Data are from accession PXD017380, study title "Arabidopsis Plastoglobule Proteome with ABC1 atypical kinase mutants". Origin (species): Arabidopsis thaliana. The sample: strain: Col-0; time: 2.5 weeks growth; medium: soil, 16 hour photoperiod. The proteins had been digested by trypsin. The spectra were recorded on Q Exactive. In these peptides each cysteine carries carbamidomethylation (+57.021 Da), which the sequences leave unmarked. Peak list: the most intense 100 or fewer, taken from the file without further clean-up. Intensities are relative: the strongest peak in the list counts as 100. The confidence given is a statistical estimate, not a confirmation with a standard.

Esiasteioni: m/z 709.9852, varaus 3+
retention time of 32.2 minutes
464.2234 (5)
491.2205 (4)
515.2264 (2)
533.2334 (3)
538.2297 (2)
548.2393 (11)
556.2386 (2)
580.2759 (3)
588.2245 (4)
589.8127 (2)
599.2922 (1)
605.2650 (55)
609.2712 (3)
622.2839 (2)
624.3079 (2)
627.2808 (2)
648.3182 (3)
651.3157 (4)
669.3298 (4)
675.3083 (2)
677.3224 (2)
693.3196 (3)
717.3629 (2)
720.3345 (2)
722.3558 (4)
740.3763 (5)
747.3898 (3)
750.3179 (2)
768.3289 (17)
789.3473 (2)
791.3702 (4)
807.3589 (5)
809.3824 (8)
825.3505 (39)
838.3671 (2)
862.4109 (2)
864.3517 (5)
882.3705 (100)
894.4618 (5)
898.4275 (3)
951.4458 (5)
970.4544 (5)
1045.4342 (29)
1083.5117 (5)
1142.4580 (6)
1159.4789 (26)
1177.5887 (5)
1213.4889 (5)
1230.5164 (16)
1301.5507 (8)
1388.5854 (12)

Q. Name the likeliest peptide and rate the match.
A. IYYGTAASAANYGGYGGNSDR 0.99

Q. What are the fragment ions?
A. y9 = 882.3705 | y6 = 605.2650 | y8 = 825.3505 | y10 = 1045.4342 | y11 = 1159.4789 | y7 = 768.3289 | y12 = 1230.5164 | y14 = 1388.5854 | y5 = 548.2393 | b8-H2O = 809.3824 | y13 = 1301.5507 | y11-NH3 = 1142.4580 | b11 = 1083.5117 | y12-NH3 = 1213.4889 | y17-H2O++ = 807.3589 | b6-H2O = 651.3157 | b7-H2O = 722.3558 | b6 = 669.3298 | y4 = 491.2205 | b9 = 898.4275 | b5-H2O = 580.2759 | y7-H2O = 750.3179

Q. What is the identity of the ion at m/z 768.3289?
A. The annotation at m/z 768.3289 is y7, which stands for the last 7 residues (YGGNSDR), charge 1+.